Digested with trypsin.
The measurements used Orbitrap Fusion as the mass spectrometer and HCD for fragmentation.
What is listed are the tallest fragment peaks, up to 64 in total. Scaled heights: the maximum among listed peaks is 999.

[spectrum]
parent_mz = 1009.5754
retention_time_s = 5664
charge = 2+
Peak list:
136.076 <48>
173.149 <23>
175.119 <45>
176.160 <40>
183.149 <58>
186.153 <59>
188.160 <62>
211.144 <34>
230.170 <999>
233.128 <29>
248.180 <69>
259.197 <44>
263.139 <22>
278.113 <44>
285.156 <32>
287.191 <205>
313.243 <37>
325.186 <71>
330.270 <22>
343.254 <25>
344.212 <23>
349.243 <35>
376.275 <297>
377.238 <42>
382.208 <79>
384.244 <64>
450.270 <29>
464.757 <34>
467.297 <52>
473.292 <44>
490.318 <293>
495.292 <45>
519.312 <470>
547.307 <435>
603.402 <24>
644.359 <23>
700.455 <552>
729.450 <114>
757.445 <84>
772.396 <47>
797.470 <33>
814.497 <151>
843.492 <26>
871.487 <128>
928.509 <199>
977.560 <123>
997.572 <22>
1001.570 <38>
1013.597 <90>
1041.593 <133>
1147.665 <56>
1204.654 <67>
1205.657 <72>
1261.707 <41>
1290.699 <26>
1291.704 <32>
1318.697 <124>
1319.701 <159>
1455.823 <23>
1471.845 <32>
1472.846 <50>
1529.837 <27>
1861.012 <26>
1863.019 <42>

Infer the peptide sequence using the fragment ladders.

The precursor sits at m/z 1009.5754 with charge 2+, so the neutral mass is 2017.136 Da.

y-ion ladder, read starting at the C-terminus, from H2O plus a proton (19.018):
y1 376.275: +357.257 = K(+229.16)
y2 490.318: +114.043 = N
y3 603.402: +113.084 = L/I
y4 700.455: +97.053 = P
y5 814.497: +114.042 = N
y6 977.560: +163.063 = Y
y8 1147.665: +170.105 = possibly A + V, or G + L/I (order not shown)
y9 1261.707: +114.042 = N
y11 1471.845: +210.138 = possibly L/I + P (order not shown)
Difference between MH+ and the last y ion: 546.30 = possibly M + W, after taking off the terminal +229.16 (order not shown)

b series, N-terminal end first, starting from the mass of a proton (1.007):
b1 287.191: +286.184 = G with the terminal +229.16
b2 384.244: +97.053 = P
b3 547.307: +163.063 = Y
b4 644.359: +97.052 = P
b5 757.445: +113.086 = L/I
b6 871.487: +114.042 = N
b7 928.509: +57.022 = G
b8 1041.593: +113.084 = L/I
b9 1204.654: +163.061 = Y
b10 1318.697: +114.043 = N

The match is the peptide (tmt)-GPYPLNGIYNPINK(tmt). Its calculated mass is 2017.140 Da. The steps do not tell L from I, so the letters chosen there are not shown by the ladders.

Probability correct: 99%
Ion assignments:
ion	m/z
immonium Y	136.076
int(PL-CO)	183.149
int(PL)	211.144
tag ion	230.170
a1	259.197
int(YN)	278.113
int(LNG)	285.156
b1	287.191
int(PLN)	325.186
y1	376.275
int(PLNG)	382.208
b2	384.244
y2-NH3	473.292
y2	490.318
int(PLNGI)	495.292
a3	519.312
b3	547.307
y3	603.402
b4	644.359
y4	700.455
a5	729.450
b5	757.445
y5-NH3	797.470
y5	814.497
a6	843.492
b6	871.487
b7	928.509
y6	977.560
a8	1013.597
b8	1041.593
y8	1147.665
b9	1204.654
b9 13C	1205.657
y9	1261.707
a10	1290.699
a10 13C	1291.704
b10	1318.697
b10 13C	1319.701
y11	1471.845
y11 13C	1472.846